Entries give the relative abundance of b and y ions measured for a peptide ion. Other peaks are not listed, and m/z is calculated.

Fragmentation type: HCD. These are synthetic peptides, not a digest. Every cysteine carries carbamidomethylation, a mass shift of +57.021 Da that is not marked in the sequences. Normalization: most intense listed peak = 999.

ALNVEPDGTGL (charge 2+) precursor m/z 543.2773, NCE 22
mz 559.272 intens 999 (y6)
mz 132.102 intens 449 (y1)
mz 527.282 intens 387 (b5)
mz 185.128 intens 347 (b2)
mz 189.123 intens 303 (y2)
mz 398.240 intens 223 (b4)
mz 954.453 intens 217 (b10)
mz 688.315 intens 202 (y7)
mz 299.171 intens 201 (b3)
mz 897.431 intens 120 (b9)

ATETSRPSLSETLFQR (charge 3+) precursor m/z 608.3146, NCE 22
mz 825.926 intens 999 (y14^2+)
mz 761.405 intens 548 (y13^2+)
mz 173.092 intens 315 (b2)
mz 450.246 intens 250 (y3)
mz 710.881 intens 199 (y12^2+)
mz 664.378 intens 156 (y5)
mz 563.330 intens 113 (y4)
mz 630.807 intens 84 (b12^2+)
mz 580.283 intens 72 (b11^2+)
mz 880.452 intens 59 (y7)
mz 589.314 intens 58 (y10^2+)
mz 793.420 intens 53 (y6)
mz 667.365 intens 51 (y11^2+)
mz 646.315 intens 49 (b6)
mz 515.762 intens 43 (b10^2+)
mz 687.349 intens 41 (b13^2+)
mz 472.246 intens 41 (b9^2+)
mz 303.178 intens 41 (y2)
mz 876.450 intens 40 (y15^2+)
mz 943.484 intens 38 (b9)
mz 403.182 intens 32 (b4)
mz 440.730 intens 32 (y7^2+)
mz 332.692 intens 29 (y5^2+)
mz 302.135 intens 29 (b3)
mz 175.119 intens 25 (y1)
mz 1159.559 intens 19 (b11)
mz 1030.516 intens 17 (b10)
mz 282.169 intens 16 (y4^2+)
mz 397.214 intens 15 (y6^2+)
mz 830.400 intens 13 (b8)
mz 323.661 intens 13 (b6^2+)
mz 1260.607 intens 11 (b12)
mz 415.704 intens 9 (b8^2+)
mz 1177.621 intens 8 (y10)
mz 490.214 intens 5 (b5)
mz 824.912 intens 4 (b15^2+)
mz 993.536 intens 4 (y8)
mz 497.272 intens 4 (y8^2+)
mz 225.627 intens 4 (y3^2+)

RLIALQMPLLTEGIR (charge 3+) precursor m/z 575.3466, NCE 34
mz 898.536 intens 999 (y8)
mz 695.456 intens 908 (b6)
mz 575.315 intens 500 (y5)
mz 688.399 intens 480 (y6)
mz 826.497 intens 414 (b7)
mz 567.398 intens 391 (b5)
mz 454.314 intens 333 (b4)
mz 801.483 intens 240 (y7)
mz 449.771 intens 182 (y8^2+)
mz 345.224 intens 150 (y3)
mz 1029.576 intens 114 (y9)
mz 474.267 intens 86 (y4)
mz 175.119 intens 82 (y1)
mz 1036.634 intens 74 (b9)
mz 284.202 intens 53 (b5^2+)
mz 348.232 intens 51 (b6^2+)
mz 383.277 intens 35 (b3)
mz 413.752 intens 27 (b7^2+)
mz 515.292 intens 16 (y9^2+)
mz 462.278 intens 12 (b8^2+)
mz 288.203 intens 12 (y2)
mz 671.382 intens 11 (y12^2+)
mz 784.466 intens 5 (y14^2+)
mz 1157.635 intens 4 (y10)
mz 625.886 intens 4 (b11^2+)
mz 1149.718 intens 4 (b10)
mz 227.660 intens 3 (b4^2+)
mz 288.161 intens 3 (y5^2+)
mz 270.192 intens 2 (b2)

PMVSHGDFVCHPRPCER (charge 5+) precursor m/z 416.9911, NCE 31
mz 407.703 intens 999 (y6^2+)
mz 556.248 intens 688 (y8^2+)
mz 556.249 intens 688 (y13^3+)
mz 476.233 intens 297 (y7^2+)
mz 765.340 intens 284 (y12^2+)
mz 605.782 intens 168 (y9^2+)
mz 585.260 intens 145 (y14^3+)
mz 679.316 intens 135 (y10^2+)
mz 561.245 intens 126 (y4)
mz 175.119 intens 123 (y1)
mz 362.658 intens 112 (b7^2+)
mz 436.192 intens 85 (b8^2+)
mz 229.101 intens 61 (b2)
mz 618.283 intens 58 (y15^3+)
mz 871.377 intens 50 (b8)
mz 453.213 intens 46 (y10^3+)
mz 724.308 intens 40 (b7)
mz 970.445 intens 38 (b9)
mz 736.830 intens 37 (y11^2+)
mz 281.126 intens 35 (y4^2+)
mz 371.168 intens 34 (y8^3+)
mz 485.726 intens 33 (b9^2+)
mz 510.563 intens 29 (y12^3+)
mz 415.201 intens 24 (b4)
mz 359.177 intens 23 (y5^2+)
mz 276.634 intens 23 (b5^2+)
mz 552.260 intens 21 (b5)

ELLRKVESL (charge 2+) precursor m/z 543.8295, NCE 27
mz 219.134 intens 999 (y2)
mz 868.525 intens 908 (b7)
mz 478.282 intens 803 (b8^2+)
mz 739.482 intens 743 (b6)
mz 434.766 intens 639 (b7^2+)
mz 844.525 intens 481 (y7)
mz 479.308 intens 458 (y8^2+)
mz 132.102 intens 335 (y1)
mz 640.414 intens 300 (b5)
mz 243.134 intens 280 (b2)
mz 422.766 intens 224 (y7^2+)
mz 512.319 intens 206 (b4)
mz 731.441 intens 201 (y6)
mz 348.177 intens 169 (y3)
mz 955.557 intens 119 (b8)
mz 370.245 intens 97 (b6^2+)
mz 575.340 intens 83 (y5)
mz 366.224 intens 43 (y6^2+)
mz 447.245 intens 38 (y4)

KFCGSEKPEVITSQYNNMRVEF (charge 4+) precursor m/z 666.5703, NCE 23
mz 796.393 intens 999 (b14^2+)
mz 833.398 intens 755 (b21^3+)
mz 166.086 intens 702 (y1)
mz 638.324 intens 367 (b11^2+)
mz 795.382 intens 361 (y6)
mz 909.425 intens 353 (y7)
mz 688.848 intens 309 (b12^2+)
mz 732.364 intens 289 (b13^2+)
mz 681.339 intens 256 (y5)
mz 757.361 intens 235 (b19^3+)
mz 790.384 intens 231 (b20^3+)
mz 550.298 intens 215 (y4)
mz 877.925 intens 210 (b15^2+)
mz 581.782 intens 183 (b10^2+)
mz 1072.488 intens 142 (y8)
mz 661.647 intens 135 (b17^3+)
mz 459.567 intens 111 (b12^3+)
mz 536.748 intens 110 (y8^2+)
mz 934.946 intens 75 (b16^2+)
mz 724.353 intens 57 (y18^3+)
mz 295.129 intens 55 (y2)
mz 709.297 intens 54 (b6)
mz 585.619 intens 51 (b15^3+)
mz 455.216 intens 50 (y7^2+)
mz 991.967 intens 46 (b17^2+)
mz 394.197 intens 31 (y3)
mz 623.633 intens 29 (b16^3+)
mz 837.392 intens 28 (b7)
mz 276.171 intens 25 (b2)
mz 705.328 intens 24 (b18^3+)
mz 532.247 intens 24 (b9^2+)
mz 425.885 intens 23 (b11^3+)
mz 398.195 intens 19 (y6^2+)
mz 436.201 intens 18 (b3)

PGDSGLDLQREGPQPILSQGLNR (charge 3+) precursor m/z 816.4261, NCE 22
mz 725.850 intens 999 (b14^2+)
mz 997.579 intens 675 (y9)
mz 903.503 intens 451 (y16^2+)
mz 961.016 intens 294 (y17^2+)
mz 787.442 intens 248 (y7)
mz 782.931 intens 242 (y14^2+)
mz 1089.585 intens 237 (y20^2+)
mz 642.273 intens 236 (b7)
mz 830.918 intens 226 (b16^2+)
mz 270.108 intens 219 (b3)
mz 846.961 intens 218 (y15^2+)
mz 499.293 intens 198 (y9^2+)
mz 887.460 intens 159 (b17^2+)
mz 674.358 intens 146 (y6)
mz 584.783 intens 143 (b11^2+)
mz 1175.609 intens 139 (y22^2+)
mz 611.849 intens 124 (y11^2+)
mz 527.246 intens 120 (b6)
mz 1046.069 intens 112 (y19^2+)
mz 1225.581 intens 96 (b12)
mz 1147.098 intens 91 (y21^2+)
mz 704.881 intens 83 (y13^2+)
mz 883.416 intens 81 (b9)
mz 357.140 intens 81 (b4)
mz 930.976 intens 80 (b18^2+)
mz 640.359 intens 78 (y12^2+)
mz 774.376 intens 78 (b15^2+)
mz 520.262 intens 77 (b10^2+)
mz 661.820 intens 70 (b13^2+)
mz 459.267 intens 68 (y4)
mz 175.119 intens 66 (y1)

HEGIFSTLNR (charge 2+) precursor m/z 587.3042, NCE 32
mz 907.500 intens 999 (y8)
mz 267.109 intens 656 (b2)
mz 1036.542 intens 513 (y9)
mz 175.119 intens 436 (y1)
mz 737.394 intens 391 (y6)
mz 437.214 intens 156 (b4)
mz 590.326 intens 80 (y5)
mz 324.130 intens 62 (b3)
mz 503.294 intens 43 (y4)

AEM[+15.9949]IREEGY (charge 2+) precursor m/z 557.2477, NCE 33
mz 913.408 intens 999 (y7)
mz 766.373 intens 795 (y6)
mz 182.081 intens 722 (y1)
mz 653.289 intens 645 (y5)
mz 239.103 intens 552 (y2)
mz 201.087 intens 520 (b2)
mz 875.393 intens 383 (b7)
mz 932.414 intens 383 (b8)
mz 348.122 intens 240 (b3)
mz 617.308 intens 103 (b5)
mz 746.350 intens 98 (b6)
mz 1042.451 intens 69 (y8)
mz 457.208 intens 31 (y7^2+)
mz 438.200 intens 22 (b7^2+)
mz 373.679 intens 20 (b6^2+)
mz 521.729 intens 16 (y8^2+)
mz 368.145 intens 13 (y3)
mz 466.711 intens 12 (b8^2+)
mz 497.188 intens 9 (y4)

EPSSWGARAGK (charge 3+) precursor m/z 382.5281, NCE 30
mz 559.331 intens 999 (y6)
mz 280.169 intens 426 (y6^2+)
mz 373.209 intens 352 (y7^2+)
mz 745.410 intens 244 (y7)
mz 416.725 intens 216 (y8^2+)
mz 460.241 intens 192 (y9^2+)
mz 502.310 intens 85 (y5)
mz 147.113 intens 49 (y1)
mz 251.658 intens 33 (y5^2+)
mz 275.171 intens 24 (y3)
mz 832.442 intens 21 (y8)
mz 204.134 intens 20 (y2)
mz 508.767 intens 9 (y10^2+)
mz 919.474 intens 8 (y9)
mz 216.140 intens 8 (y4^2+)
mz 227.103 intens 5 (b2)

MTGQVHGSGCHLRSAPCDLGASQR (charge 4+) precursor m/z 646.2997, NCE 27
mz 518.268 intens 999 (y5)
mz 651.282 intens 633 (b18^3+)
mz 976.420 intens 560 (b18^2+)
mz 817.717 intens 536 (y23^3+)
mz 784.034 intens 397 (y22^3+)
mz 689.318 intens 357 (y19^3+)
mz 631.352 intens 234 (y6)
mz 390.210 intens 197 (y3)
mz 461.247 intens 187 (y4)
mz 233.095 intens 180 (b2)
mz 746.379 intens 135 (y7)
mz 633.279 intens 103 (b12^2+)
mz 707.984 intens 100 (b20^3+)
mz 612.940 intens 94 (b17^3+)
mz 1033.474 intens 83 (y19^2+)
mz 316.180 intens 78 (y6^2+)
mz 722.341 intens 78 (y20^3+)
mz 964.944 intens 76 (y18^2+)
mz 502.235 intens 52 (y9^2+)